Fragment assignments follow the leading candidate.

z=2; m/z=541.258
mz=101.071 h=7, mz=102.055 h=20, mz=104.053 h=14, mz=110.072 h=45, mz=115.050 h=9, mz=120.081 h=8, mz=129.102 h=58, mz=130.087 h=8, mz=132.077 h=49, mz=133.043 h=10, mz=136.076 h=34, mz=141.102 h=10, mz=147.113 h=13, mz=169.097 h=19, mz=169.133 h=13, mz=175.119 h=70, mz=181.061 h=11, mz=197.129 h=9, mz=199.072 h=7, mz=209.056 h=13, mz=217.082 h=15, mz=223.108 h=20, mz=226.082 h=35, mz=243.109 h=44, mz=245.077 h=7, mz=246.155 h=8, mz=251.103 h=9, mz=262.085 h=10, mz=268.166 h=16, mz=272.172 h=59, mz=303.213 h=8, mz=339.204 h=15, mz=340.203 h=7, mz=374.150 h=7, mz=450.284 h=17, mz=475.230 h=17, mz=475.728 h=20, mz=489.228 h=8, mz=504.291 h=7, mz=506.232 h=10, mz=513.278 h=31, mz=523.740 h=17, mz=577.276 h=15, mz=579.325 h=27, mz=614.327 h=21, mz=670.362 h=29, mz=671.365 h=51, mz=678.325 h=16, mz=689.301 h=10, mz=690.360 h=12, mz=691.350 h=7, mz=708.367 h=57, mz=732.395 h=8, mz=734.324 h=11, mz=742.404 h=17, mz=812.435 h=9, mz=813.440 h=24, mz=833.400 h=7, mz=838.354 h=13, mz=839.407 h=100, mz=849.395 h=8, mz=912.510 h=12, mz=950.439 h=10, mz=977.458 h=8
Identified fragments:
175.12: y1 +R
303.21: y2 +K
450.28: y3 +F
579.33: y4 +E
708.37: y5 +E
839.41: y6 +M
243.11: b2 +NQ
374.15: b3 +M
690.36: y5-18
950.44: y7-17
475.23: y7-18^2
475.73: y7-17^2
226.08: b2-17
101.07: immonium Q
102.06: immonium E
104.05: immonium M
120.08: immonium F
Sequence: NQMEEFKR (confidence 0.99)
PTMs: none
Calculated mass: 1080.5022 Da
Intensity explained: 37%
Source protein: Catalase (DPMN_042143, A0A9D4HWP6)
Precursor neutral mass: 1080.501 Da

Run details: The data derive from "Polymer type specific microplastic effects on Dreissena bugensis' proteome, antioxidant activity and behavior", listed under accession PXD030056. Sample species: Dreissena rostriformis bugensis. Recorded for this sample: material: digestive gland. Protease: trypsin. Measured on Q Exactive HF-X.